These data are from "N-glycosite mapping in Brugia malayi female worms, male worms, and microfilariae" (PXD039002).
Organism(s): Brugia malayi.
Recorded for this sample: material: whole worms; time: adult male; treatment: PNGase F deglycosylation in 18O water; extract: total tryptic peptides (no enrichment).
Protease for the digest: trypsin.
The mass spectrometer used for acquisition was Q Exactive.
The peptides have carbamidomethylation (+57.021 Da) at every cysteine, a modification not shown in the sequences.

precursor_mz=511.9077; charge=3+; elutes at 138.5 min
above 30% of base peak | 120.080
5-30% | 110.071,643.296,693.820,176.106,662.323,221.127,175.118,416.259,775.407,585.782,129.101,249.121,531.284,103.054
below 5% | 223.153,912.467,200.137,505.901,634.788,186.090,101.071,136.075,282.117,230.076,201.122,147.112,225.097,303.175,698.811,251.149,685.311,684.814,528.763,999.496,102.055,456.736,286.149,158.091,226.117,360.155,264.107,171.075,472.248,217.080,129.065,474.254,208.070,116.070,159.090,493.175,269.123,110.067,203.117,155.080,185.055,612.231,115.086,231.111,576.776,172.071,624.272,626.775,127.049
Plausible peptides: {"FTDNGSHIMDLQR": 0.99}
PTMs: none
Chemical formula: C64H100N20O22S
Cleavages seen: 12 of 12
Residues the ladder does not order: none
Fragment ions: 101.07 [immonium Q], 110.07 [immonium H], 120.08 [immonium F], 158.09 [y1-NH3], 172.07 [internal-NG], 175.12 [y1], 217.08 [internal-TD], 221.13 [a2], 223.15 [internal-HI-CO], 225.10 [internal-SH], 230.08 [internal-DN], 231.11 [b2-H2O], 249.12 [b2], 251.15 [internal-HI], 264.11 [internal-GSH-H2O], 282.12 [internal-GSH], 286.15 [y2-NH3], 303.18 [y2], 360.16 [internal-IMD], 416.26 [y3], 456.74 [y7++], 505.90 [precursor-H2O+++], 528.76 [y9++], 531.28 [y4], 576.78 [y10-H2O++], 585.78 [y10++], 634.79 [y11-NH3++], 643.30 [y11++], 662.32 [y5], 684.81 [y12-H2O++], 685.31 [y12-NH3++], 693.82 [y12++], 775.41 [y6], 912.47 [y7], 999.50 [y8]